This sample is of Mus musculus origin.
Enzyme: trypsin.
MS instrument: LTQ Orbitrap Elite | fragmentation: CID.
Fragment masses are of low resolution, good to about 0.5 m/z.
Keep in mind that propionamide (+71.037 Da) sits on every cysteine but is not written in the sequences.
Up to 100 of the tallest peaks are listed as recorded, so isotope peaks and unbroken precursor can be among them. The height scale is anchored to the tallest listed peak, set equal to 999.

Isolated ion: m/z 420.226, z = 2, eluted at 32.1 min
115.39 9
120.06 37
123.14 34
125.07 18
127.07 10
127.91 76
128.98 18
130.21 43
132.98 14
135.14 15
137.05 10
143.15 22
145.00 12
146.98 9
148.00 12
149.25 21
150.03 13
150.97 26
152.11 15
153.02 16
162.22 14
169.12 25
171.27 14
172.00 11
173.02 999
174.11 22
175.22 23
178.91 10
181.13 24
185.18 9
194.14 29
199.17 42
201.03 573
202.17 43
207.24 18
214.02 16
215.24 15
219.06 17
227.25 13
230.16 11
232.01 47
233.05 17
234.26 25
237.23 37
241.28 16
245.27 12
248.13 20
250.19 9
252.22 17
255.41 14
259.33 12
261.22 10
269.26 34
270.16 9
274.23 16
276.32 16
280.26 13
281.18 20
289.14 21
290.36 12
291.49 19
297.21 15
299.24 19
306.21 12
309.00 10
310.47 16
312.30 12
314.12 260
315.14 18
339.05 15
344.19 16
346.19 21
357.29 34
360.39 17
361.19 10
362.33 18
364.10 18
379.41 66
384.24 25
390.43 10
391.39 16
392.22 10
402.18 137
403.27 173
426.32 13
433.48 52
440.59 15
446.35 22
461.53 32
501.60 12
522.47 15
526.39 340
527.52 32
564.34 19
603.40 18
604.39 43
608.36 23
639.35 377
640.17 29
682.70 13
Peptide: SLLFM[Oxidation]GR [fairly confident]
Modified residues: oxidation on M5
Explained intensity: 58%
Precursor neutral mass: 838.437 Da
Order not shown by the fragments: S1-L2, F4-M5
Identified fragments: 120.06 is imm(F) | 173.02 is a2 | 175.22 is y1 | 201.03 is b2 | 232.01 is y2 | 314.12 is b3 | 526.39 is y4 | 527.52 is y4 iso1 | 608.36 is b5 | 639.35 is y5 | 640.17 is y5 iso1